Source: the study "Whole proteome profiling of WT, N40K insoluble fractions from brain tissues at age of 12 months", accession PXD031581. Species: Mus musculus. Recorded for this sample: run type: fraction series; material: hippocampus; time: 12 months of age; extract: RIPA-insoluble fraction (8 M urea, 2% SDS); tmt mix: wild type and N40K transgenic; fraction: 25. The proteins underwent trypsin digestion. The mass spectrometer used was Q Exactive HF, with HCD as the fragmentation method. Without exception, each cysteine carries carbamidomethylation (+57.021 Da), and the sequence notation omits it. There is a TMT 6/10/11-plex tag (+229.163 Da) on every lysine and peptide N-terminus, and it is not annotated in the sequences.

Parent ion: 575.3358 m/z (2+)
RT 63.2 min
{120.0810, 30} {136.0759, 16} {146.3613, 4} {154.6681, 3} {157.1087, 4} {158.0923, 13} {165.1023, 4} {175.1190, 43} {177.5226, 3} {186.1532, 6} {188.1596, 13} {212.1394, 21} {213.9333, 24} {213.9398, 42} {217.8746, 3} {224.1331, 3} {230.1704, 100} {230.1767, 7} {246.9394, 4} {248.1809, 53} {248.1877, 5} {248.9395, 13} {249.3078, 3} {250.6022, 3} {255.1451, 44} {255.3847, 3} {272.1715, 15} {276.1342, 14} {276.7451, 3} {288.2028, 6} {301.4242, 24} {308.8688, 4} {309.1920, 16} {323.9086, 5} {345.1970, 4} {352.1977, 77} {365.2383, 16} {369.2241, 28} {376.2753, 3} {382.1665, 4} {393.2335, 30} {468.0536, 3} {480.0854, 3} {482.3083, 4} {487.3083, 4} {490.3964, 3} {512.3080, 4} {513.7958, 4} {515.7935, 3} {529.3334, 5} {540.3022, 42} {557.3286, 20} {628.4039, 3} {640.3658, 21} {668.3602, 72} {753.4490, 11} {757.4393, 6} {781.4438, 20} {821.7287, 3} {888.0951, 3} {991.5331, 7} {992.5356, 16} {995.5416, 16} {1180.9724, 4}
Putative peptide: YFQLPPR (confidence 0.99)
Formula: C53[13C]4H85N12[15N]O12
Precursor error: +2.2 ppm
Explained intensity: 61%
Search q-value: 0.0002
Neutral mass: 1148.657 Da
Residues the ladder does not order: none
Peak annotations: y1 at 175.1190, y2 at 272.1715, y3 at 369.2241, y4 at 482.3083, y6 at 757.4393, b1 at 393.2335, b2 at 540.3022, b3 at 668.3602, b4 at 781.4438, y1-H2O at 157.1087, y1-NH3 at 158.0923, y2-NH3 at 255.1451, y3-NH3 at 352.1977, a1 at 365.2383, a2 at 512.3080, a3 at 640.3658, a4 at 753.4490, internal FQ at 276.1342, immonium F at 120.0810, immonium Y at 136.0759, intact tag at 230.1704